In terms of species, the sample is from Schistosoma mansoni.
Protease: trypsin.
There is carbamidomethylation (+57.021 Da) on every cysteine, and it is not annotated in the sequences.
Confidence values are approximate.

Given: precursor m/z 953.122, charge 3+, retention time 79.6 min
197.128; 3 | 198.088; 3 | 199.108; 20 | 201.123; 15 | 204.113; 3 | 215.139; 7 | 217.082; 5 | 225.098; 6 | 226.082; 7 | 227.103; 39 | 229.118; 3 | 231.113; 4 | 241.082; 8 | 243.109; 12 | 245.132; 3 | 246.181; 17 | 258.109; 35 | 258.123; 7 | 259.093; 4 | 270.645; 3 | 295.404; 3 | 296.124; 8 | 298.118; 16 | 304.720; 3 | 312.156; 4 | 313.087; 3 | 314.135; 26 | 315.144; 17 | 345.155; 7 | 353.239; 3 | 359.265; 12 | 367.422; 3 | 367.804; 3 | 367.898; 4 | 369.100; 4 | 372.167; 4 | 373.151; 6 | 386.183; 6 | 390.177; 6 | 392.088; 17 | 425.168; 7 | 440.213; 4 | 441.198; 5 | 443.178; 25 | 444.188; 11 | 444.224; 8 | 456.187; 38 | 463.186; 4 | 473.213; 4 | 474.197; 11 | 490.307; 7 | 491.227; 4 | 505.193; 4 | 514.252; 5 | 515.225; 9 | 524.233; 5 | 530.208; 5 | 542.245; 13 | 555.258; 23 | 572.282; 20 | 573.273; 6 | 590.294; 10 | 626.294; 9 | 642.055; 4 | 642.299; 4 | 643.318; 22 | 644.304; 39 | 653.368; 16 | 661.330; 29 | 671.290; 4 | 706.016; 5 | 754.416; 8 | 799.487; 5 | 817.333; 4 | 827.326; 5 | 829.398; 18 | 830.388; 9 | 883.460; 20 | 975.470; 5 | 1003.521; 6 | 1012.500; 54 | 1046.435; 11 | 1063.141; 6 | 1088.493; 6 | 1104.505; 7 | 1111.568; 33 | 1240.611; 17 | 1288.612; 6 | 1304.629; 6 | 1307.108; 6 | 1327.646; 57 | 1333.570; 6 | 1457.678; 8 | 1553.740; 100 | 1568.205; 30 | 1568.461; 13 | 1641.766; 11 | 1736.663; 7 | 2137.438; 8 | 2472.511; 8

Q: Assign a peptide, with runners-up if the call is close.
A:
1) QNFTVAWQELSPESEVEETYMLVK	99%

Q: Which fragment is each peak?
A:
* 199.108 = internal PE-CO
* 201.123 = internal TV
* 217.082 = internal ES
* 225.098 = b2-H2O
* 226.082 = b2-NH3
* 227.103 = internal PE
* 229.118 = internal EV
* 241.082 = internal EE-H2O
* 243.109 = b2
* 245.132 = internal ML
* 246.181 = y2
* 258.109 = internal QE
* 258.123 = internal AW
* 259.093 = internal EE
* 296.124 = internal SPE-H2O
* 314.135 = internal SPE
* 315.144 = internal WQ
* 359.265 = y3
* 372.167 = b3-H2O
* 373.151 = b3-NH3
* 386.183 = internal AWQ
* 390.177 = b3
* 443.178 = internal PESE
* 444.188 = internal WQE
* 473.213 = b4-H2O
* 474.197 = b4-NH3
* 490.307 = y4
* 491.227 = b4
* 515.225 = internal AWQE
* 542.245 = internal PESEV
* 572.282 = b5-H2O
* 590.294 = b5
* 643.318 = b6-H2O
* 644.304 = b6-NH3
* 653.368 = y5
* 661.330 = b6
* 671.290 = internal PESEVE
* 754.416 = y6
* 829.398 = b7-H2O
* 830.388 = b7-NH3
* 883.460 = y7
* 975.470 = b8
* 1012.500 = y8
* 1104.505 = b9
* 1111.568 = y9
* 1240.611 = y10
* 1304.629 = b11
* 1327.646 = y11
* 1553.740 = y13

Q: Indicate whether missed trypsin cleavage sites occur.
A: Missed sites: 0.

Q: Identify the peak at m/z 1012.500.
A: The peak at m/z 1012.500 is the ion y8, which here means the last 8 residues (EETYMLVK), charge 1+.

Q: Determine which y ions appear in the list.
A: y2, y3, y4, y5, y6, y7, y8, y9, y10, y11 and y13.

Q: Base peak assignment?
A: For m/z 1553.740, the assignment is y13: the last 13 residues (PESEVEETYMLVK), charge 1+.